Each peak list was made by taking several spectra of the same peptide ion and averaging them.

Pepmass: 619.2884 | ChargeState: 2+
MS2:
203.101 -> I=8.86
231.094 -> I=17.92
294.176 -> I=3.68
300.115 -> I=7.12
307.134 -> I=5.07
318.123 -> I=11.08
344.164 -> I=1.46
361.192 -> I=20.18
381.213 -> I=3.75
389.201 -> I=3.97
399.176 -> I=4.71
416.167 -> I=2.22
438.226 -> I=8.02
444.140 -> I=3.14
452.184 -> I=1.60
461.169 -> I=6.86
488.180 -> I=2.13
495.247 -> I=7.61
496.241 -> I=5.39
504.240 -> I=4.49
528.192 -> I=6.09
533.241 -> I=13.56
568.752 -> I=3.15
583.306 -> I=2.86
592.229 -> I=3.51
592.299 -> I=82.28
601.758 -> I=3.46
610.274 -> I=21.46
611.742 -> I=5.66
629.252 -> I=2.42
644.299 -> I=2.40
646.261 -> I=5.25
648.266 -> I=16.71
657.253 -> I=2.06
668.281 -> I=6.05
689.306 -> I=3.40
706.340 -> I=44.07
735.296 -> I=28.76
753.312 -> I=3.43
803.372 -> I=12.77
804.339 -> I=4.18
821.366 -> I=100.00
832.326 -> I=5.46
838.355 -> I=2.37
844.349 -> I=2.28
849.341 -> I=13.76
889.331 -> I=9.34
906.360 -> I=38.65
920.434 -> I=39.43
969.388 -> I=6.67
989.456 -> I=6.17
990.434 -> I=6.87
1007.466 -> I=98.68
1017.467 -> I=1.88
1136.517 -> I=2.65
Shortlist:
#1 TESVDNPGGSFK: 0.99
Chemical formula: C52H80N14O21
Calculated mass: 1236.5622 Da
Share of listed intensity explained: 67%
Interpreted peaks:
203.101	a2
231.094	b2
294.176	y2
300.115	b3-H2O
318.123	b3
381.213	y3
399.176	b4-H2O
416.167	int. SVDN
438.226	y4
495.247	y5
504.240	y10++
568.752	y11++
592.299	y6
610.274	precursor-H2O++
646.261	b6
689.306	y7-NH3
706.340	y7
804.339	y8-NH3
821.366	y8
920.434	y9
989.456	y10-H2O
990.434	y10-NH3
1007.466	y10
1136.517	y11

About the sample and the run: The analysed material came from Zea mays. The peptide ions were fragmented by CID.